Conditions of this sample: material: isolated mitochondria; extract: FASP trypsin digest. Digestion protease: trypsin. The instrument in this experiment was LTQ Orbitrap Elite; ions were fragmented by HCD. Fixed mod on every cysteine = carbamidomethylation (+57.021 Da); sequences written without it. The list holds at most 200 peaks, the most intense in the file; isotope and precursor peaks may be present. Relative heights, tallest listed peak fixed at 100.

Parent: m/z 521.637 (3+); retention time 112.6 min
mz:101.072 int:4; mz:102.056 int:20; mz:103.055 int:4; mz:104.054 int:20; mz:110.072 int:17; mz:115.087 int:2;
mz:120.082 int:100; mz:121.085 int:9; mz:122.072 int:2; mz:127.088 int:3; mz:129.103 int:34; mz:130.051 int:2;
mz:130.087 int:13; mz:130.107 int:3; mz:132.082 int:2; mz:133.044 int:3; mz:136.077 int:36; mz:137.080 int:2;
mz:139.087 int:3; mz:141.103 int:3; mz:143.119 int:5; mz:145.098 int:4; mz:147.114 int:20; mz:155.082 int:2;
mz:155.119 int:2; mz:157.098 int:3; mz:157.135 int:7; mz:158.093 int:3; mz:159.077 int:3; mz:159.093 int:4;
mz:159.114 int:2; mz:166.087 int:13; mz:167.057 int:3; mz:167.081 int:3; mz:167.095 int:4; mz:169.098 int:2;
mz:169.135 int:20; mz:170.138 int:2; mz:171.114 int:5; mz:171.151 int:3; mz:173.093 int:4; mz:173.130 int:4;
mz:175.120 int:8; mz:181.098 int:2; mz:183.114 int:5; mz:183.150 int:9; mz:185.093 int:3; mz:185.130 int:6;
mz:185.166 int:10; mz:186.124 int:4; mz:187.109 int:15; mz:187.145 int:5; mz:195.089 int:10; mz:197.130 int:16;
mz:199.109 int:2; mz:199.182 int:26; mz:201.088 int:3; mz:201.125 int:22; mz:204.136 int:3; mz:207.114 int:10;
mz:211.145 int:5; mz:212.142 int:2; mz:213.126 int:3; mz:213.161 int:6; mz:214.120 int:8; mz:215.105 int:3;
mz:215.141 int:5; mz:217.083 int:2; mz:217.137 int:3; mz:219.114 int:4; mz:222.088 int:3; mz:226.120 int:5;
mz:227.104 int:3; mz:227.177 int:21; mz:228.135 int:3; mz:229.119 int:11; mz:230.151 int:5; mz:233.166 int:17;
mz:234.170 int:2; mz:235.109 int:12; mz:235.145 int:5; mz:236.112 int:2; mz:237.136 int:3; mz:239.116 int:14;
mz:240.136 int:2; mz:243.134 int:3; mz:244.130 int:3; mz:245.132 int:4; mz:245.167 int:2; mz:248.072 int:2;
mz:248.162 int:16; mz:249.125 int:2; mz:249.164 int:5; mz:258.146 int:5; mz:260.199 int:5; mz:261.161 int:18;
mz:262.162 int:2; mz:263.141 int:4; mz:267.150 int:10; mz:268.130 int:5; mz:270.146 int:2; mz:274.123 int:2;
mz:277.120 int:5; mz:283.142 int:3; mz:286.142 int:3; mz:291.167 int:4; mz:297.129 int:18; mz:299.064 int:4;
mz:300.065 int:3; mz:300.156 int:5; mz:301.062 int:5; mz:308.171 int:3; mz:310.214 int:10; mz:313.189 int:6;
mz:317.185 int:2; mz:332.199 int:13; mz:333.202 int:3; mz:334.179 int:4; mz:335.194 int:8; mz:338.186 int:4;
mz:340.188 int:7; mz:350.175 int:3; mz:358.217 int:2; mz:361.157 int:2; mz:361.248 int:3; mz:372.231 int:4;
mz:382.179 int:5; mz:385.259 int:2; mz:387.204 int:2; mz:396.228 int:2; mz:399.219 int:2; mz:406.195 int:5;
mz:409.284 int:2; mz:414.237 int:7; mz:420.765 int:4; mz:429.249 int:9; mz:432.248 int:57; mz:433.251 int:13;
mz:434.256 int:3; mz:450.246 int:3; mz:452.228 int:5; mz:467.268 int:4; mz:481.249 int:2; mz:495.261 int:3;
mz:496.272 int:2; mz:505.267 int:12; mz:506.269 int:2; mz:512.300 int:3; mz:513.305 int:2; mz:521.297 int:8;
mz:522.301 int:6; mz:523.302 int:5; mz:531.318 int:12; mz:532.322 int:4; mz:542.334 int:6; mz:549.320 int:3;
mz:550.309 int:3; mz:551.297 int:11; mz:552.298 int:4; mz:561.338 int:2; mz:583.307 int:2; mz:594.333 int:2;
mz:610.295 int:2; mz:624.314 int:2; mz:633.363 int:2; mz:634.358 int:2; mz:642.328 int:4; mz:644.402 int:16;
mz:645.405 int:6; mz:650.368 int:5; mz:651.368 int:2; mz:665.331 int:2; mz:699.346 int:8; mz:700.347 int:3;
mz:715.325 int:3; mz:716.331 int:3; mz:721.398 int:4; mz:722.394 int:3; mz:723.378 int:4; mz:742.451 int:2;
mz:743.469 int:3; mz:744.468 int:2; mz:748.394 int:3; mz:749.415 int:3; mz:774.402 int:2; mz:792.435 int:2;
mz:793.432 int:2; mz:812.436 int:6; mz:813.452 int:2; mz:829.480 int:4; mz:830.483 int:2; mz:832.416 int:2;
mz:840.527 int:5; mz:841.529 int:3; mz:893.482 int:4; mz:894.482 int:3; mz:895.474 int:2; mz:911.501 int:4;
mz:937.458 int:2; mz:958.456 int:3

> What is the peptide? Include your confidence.
LFAYVEPVIVPSTK
Chance of being right: 0.99

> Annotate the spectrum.
120.082 = imm F, 432.248 = y4+, 136.077 = imm Y, 129.103 = y1-H2O+, 147.114 = y1+, 102.056 = imm E, 261.161 = b2+, 233.166 = a2+, 248.162 = y2+, 644.402 = y6+, 130.087 = y1-NH3+, 433.251 = y4+ isotope, 332.199 = b3+, 531.318 = y5+, 310.214 = int PVI, 121.085 = imm F isotope, 335.194 = y3+, 414.237 = y4-H2O+, 645.405 = y6+ isotope, 230.151 = y2-H2O+, 840.527 = y8+, 268.130 = int PST-H2O, 382.179 = int FAY, 249.164 = y2+ isotope, 723.378 = b6+, 334.179 = int AYV, 467.268 = a4+, 159.093 = y3-H2O++, 420.765 = y8++, 532.322 = y5+ isotope, 495.261 = b4+, 743.469 = y7+, 286.142 = int PST, 333.202 = b3+ isotope, 841.529 = y8+ isotope, 130.107 = y1-H2O+ isotope, 434.256 = y4+ 2nd isotope, 317.185 = y3-H2O+, 594.333 = b5+, 137.080 = imm Y isotope, 234.170 = a2+ isotope, 409.284 = int PVIV, 744.468 = y7+ isotope, 481.249 = int FAYV, 262.162 = b2+ isotope
Probably co-isolated: THVNVVVIGHVDSGK, 3+, precursor 520.96. Ions: 204.136 = y2+, 239.116 = b2+, 291.167 = y3+, 338.186 = b3+, 406.195 = y4+, 452.228 = b4+, 505.267 = y5+, 551.297 = b5+, 642.328 = y6+, 650.368 = b6+, 699.346 = y7+, 812.436 = y8+, 911.501 = y9+